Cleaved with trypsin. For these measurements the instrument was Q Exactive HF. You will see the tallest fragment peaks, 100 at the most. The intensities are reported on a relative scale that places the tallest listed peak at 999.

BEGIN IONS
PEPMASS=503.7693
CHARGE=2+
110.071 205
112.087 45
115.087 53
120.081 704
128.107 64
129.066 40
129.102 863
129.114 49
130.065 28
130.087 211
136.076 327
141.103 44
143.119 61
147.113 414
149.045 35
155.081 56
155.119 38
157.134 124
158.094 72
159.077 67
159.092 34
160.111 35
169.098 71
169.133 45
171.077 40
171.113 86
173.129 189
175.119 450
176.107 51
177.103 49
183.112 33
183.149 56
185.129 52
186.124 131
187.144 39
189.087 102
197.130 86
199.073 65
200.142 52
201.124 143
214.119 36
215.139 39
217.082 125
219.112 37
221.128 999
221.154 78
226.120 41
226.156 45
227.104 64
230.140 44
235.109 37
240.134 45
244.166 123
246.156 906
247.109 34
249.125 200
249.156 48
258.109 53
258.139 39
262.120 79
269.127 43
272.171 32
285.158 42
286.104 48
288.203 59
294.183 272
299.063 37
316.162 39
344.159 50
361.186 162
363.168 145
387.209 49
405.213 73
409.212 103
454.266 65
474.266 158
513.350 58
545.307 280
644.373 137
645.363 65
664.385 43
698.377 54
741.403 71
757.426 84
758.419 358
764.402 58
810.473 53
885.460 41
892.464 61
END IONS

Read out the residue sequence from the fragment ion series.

A neutral mass of 1005.524 Da follows from the precursor at m/z 503.7693 with charge 2+.

Take water plus a proton (19.018) as the start and read the y series from the C-terminus:
y1 175.119: +156.101 = R
y2 246.156: +71.037 = A
y3 361.186: +115.030 = a mass that would fit D
y4 474.266: +113.080 = L/I
y5 545.307: +71.041 = A
y6 644.373: +99.066 = V
y7 758.419: +114.046 = N
Gap between the last y ion and the whole peptide (MH+): 248.11 = a gap that could be F + T

Reading the b ions from the N-terminus, with a proton (1.007) as the start:
b2 249.125: +248.118 = a gap that could be F + T
b3 363.168: +114.043 = N

These steps get as far as [248.118 Da]NVAL[115.030 Da]AR, leaving the gaps open. L = Leu or Ile.

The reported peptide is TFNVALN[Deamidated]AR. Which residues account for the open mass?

TF accounts for the 248.118 gap (calc. 248.116).
N[Deamidated] accounts for the 115.030 gap (calc. 115.027).
Total: 1005.524 Da calculated, 1005.524 Da from the precursor.

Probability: 0.99
Ion assignments:
175.119	y1
246.156	y2
361.186	y3
474.266	y4
545.307	y5
644.373	y6
758.419	y7
249.125	b2
363.168	b3
158.094	y1-NH3
344.159	y3-NH3
741.403	y7-NH3
221.128	a2
143.119	internal-VA-CO
157.134	internal-AL-CO
171.113	internal-VA
185.129	internal-AL
186.124	internal-NV-CO
214.119	internal-NV
262.120	internal-FN
285.158	internal-NVA
112.087	R-NH3 immonium
120.081	F immonium
129.114	R immonium